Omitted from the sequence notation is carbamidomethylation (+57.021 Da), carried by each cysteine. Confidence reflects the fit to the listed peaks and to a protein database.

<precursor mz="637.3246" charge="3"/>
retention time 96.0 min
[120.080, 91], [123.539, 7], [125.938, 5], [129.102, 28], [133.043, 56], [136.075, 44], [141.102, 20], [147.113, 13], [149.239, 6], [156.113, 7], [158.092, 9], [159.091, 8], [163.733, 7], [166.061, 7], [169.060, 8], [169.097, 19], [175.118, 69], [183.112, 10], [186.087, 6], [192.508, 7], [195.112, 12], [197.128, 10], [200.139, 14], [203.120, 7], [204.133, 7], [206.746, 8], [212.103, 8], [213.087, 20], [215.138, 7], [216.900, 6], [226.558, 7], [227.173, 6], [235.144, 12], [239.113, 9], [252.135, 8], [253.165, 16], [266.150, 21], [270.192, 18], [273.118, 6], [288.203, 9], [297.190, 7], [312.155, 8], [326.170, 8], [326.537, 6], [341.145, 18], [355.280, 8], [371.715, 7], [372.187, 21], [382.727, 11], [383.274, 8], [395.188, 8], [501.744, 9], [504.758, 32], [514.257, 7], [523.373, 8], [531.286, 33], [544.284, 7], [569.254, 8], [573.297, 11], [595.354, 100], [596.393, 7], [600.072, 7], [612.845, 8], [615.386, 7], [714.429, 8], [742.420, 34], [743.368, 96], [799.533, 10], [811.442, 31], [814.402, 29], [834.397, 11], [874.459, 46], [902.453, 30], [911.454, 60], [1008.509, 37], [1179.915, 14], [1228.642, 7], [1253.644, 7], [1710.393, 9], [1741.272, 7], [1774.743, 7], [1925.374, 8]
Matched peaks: imm(F) 120.080; imm(C(cam)) 133.043; int(PA-CO) 141.102; y(1)-NH3 158.092; int(PA) 169.097; y(1) 175.118; int(PP) 195.112; int(PD) 213.087; b(2)-NH3 253.165; y(4)^2 266.150; b(2) 270.192; y(2)-NH3 273.118; int(IPD) 326.170; int(PDQ) 341.145; a(3) 355.280; b(6)^2 371.715; y(6)^2 372.187; b(3) 383.274; y(9)^2 504.758; y(4)-NH3 514.257; y(4) 531.286; int(PDQID) 569.254; b(5) 595.354; a(6) 714.429; b(6) 742.420; y(6) 743.368; y(7) 814.402; a(7) 874.459; b(7) 902.453; y(8) 911.454; y(9) 1008.509
Peptide candidates:
1. LRIPDFCPPAPDQIDR [0.99]
Mods: only the fixed ones
Precursor error: +0.2 ppm
Explained intensity: 66%
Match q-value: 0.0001
Precursor neutral mass: 1908.952 Da
Order not fixed by the main ion series: L1-R2, P4-D5, P11-D12, Q13-D15

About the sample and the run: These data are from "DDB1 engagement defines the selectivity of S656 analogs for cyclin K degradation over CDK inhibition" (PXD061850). Taxonomy: Homo sapiens. Recorded for this sample: strain: OCI-AML5; material: cells. Protease for the digest: trypsin. Mass spectrometer: Q Exactive HF. Fragmentation method: HCD.